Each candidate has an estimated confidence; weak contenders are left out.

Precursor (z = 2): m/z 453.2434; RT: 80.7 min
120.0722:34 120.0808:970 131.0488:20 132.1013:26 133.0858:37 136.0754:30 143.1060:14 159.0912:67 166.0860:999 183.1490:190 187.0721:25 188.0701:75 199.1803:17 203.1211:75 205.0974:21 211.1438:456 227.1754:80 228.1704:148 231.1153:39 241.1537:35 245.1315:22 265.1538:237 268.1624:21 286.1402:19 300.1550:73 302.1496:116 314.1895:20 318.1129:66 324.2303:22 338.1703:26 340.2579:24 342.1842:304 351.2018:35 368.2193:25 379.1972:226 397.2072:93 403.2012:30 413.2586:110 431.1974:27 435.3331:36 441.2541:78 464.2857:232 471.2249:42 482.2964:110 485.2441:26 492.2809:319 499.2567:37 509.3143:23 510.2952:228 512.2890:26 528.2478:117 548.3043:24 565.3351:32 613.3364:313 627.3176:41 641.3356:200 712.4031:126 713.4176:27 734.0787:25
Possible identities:
1) EGLPLMVF (prob. 0.98)
Theoretical neutral mass: 904.4728 Da; Precursor error: -0.6 ppm; Intensity explained: 72%; Protein: Acetyl-CoA carboxylase 1 (Acaca, Q5SWU9); Protein positions: 2035-2042; Peptide ends: one end was not made by the enzyme; Order not fixed by the main ion series: E1-G2
What each peak is: y1 at 166.0860; y2 at 265.1538; b2 at 187.0721; b3 at 300.1550; b4 at 397.2072; b5 at 510.2952; b6 at 641.3356; b4-H2O at 379.1972; b5-H2O at 492.2809; a5 at 482.2964; a6 at 613.3364; int. LP-CO at 183.1490; int. MV-CO at 203.1211; int. LP at 211.1438; int. MV at 231.1153; int. LM at 245.1315; int. LPL at 324.2303; int. PLM at 342.1842; int. PLMV at 441.2541; F immonium at 120.0808

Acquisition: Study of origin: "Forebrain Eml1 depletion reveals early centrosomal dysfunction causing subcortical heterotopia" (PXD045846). This one is from Mus musculus. Protein cleavage by trypsin. The instrument in this experiment was Q Exactive; ions were fragmented by HCD.